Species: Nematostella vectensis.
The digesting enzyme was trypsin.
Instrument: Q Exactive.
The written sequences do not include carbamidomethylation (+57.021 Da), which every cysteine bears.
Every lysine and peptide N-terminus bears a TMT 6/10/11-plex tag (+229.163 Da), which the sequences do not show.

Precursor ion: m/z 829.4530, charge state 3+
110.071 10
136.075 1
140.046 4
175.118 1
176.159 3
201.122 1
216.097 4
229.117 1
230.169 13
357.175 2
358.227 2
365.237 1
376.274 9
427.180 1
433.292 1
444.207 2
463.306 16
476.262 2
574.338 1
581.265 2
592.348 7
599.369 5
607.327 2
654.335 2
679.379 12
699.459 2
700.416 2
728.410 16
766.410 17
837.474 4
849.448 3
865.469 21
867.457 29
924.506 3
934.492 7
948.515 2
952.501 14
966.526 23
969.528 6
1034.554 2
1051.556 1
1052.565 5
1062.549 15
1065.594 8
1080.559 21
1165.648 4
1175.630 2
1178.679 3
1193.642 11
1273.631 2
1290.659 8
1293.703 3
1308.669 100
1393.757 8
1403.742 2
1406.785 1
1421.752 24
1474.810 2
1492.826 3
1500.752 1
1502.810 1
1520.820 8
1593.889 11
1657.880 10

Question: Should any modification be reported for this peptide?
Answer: No.

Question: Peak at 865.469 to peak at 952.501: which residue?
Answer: Here the gap is 87.032, a match for serine (S) with its residue mass of 87.032.

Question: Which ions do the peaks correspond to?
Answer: 376.274 = y1 +K | 463.306 = y2 +S | 592.348 = y3 +E | 679.379 = y4 +S | 766.410 = y5 +S | 867.457 = y6 +T | 966.526 = y7 +V | 1065.594 = y8 +V | 1178.679 = y9 +L | 1293.703 = y10 +D | 1406.785 = y11 +L | 358.227 = b1 +Q | 599.369 = b3 +QL | 728.410 = b4 +E | 865.469 = b5 +H | 952.501 = b6 +S | 1080.559 = b7 +Q | 1193.642 = b8 +L | 1308.669 = b9 +D | 1421.752 = b10 +L | 1520.820 = b11 +V | 574.338 = y3-H2O | 849.448 = y6-H2O | 948.515 = y7-H2O | 934.492 = b6-H2O | 1062.549 = b7-H2O | 1175.630 = b8-H2O | 1290.659 = b9-H2O | 1403.742 = b10-H2O | 1502.810 = b11-H2O | 700.416 = a4 | 837.474 = a5 | 924.506 = a6 | 1052.565 = a7 | 1165.648 = a8 | 1393.757 = a10 | 1492.826 = a11 | 201.122 = internal-VT | 216.097 = internal-SQ | 229.117 = internal-LD | 357.175 = internal-QLD | 444.207 = internal-SQLD | 110.071 = H immonium | 230.169 = cleaved tag

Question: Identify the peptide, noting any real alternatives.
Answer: QQLEHSQLDLVVTSSESK (prob. 0.99)

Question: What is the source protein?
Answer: polyribonucleotide nucleotidyltransferase (NEMVEDRAFT_v1g30443, A7RP27), residues 155 to 172.